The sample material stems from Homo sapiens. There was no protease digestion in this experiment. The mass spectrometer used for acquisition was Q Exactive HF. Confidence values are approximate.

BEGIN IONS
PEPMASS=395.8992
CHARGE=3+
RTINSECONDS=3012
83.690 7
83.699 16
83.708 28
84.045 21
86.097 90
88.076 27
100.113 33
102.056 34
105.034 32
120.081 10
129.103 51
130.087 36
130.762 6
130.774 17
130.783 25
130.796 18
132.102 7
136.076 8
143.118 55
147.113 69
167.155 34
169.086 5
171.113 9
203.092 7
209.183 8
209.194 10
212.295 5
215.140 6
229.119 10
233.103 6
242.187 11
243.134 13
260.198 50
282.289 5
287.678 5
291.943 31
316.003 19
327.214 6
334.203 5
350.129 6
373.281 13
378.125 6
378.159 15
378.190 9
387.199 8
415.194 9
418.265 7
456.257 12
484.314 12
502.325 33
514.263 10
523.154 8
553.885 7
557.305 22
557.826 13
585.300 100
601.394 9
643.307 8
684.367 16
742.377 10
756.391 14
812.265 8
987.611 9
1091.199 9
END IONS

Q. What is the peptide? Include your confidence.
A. AVREEVEILK
Est. probability: 99%
Could also be: none in contention

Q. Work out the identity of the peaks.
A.
y1: 147.113
y2: 260.198
y3: 373.281
y4: 502.325
y5: 601.394
y9++: 557.826
b2: 171.113
b3: 327.214
b4: 456.257
b5: 585.300
b6: 684.367
y1-H2O: 129.103
y1-NH3: 130.087
y2-H2O: 242.187
y4-H2O: 484.314
a2: 143.118
a5: 557.305
internal EI-CO: 215.140
internal EV: 229.119
internal EI: 243.134
internal REE: 415.194
internal VREE: 514.263
E-H2O immonium: 84.045
L/I immonium: 86.097
E immonium: 102.056

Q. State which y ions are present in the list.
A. y1, y2, y3, y4, y5 and y9.

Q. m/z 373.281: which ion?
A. The ion observed at m/z 373.281 is y3. It represents the last 3 residues (ILK), charge 1+.